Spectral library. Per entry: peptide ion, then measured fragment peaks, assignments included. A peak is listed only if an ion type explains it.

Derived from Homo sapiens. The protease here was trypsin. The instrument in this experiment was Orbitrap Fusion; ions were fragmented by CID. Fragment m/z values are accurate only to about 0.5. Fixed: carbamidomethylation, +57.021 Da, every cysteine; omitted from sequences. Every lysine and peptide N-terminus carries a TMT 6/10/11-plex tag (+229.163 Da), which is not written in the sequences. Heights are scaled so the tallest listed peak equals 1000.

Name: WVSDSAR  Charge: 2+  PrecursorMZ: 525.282
(333.27;450) <y3>
(416.27;87) <b1>
(497.19;163) <b2-H2O>
(515.07;138) <b2>
(516.62;1000) <prec-H2O++>
(518.17;87) <y5-NH3>
(717.45;522) <b4>
(875.34;148) <b6>
Conf.: probable, 90%